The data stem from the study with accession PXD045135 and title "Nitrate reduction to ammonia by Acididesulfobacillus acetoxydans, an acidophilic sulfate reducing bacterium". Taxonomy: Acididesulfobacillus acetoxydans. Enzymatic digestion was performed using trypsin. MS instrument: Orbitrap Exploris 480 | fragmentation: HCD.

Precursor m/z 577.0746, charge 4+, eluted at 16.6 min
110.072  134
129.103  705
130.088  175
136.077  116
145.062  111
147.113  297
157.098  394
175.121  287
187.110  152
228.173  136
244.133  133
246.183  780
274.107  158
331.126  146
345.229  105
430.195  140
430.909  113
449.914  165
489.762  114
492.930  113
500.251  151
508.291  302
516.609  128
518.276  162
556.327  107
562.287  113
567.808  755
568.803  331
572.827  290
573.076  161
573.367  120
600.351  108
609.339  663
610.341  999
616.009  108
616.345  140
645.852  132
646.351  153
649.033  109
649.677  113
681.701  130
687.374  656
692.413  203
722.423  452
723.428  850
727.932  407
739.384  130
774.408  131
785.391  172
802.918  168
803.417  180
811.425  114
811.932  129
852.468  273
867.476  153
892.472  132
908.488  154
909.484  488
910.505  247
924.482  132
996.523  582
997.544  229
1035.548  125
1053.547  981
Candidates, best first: {"EVRDTSLRVPHGEAGKIVDVK": "99%"}
Mods: none
Molecular formula: C99H169N31O32
Calculated monoisotopic mass: 2304.2550 Da
Precursor mass error: +6.2 ppm
Matched intensity: 28%
Bond coverage: 11 of 20
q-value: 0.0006
Observed mass: 2304.269 Da
Order not shown by the fragments: E1-D4, T5-H11
Peaks accounted for: {"Imm-H": 110.07, "y1-H2O": 129.10, "y1-NH3": 130.09, "y1": 147.11, "y2-H2O": 228.17, "y2": 246.18, "b11^3": 430.91, "b12^3": 449.91, "b13^3": 492.93, "b4": 500.25, "b14^3": 516.61, "y5": 573.37, "b17^3": 616.01, "y12-H2O^2": 616.35, "b11^2": 645.85, "b11^2+i": 646.35, "b18^3": 649.03, "b19^3": 687.37, "b14^2": 774.41, "b15^2": 802.92, "b15^2+i": 803.42}
Another precursor seems to contribute: VGSGEITYAVR (2+), giving b2 157.10, y1 175.12, b3 244.13, y3 345.23, b5 430.20, y4 508.29, y5 609.34, y6 722.42, y8 908.49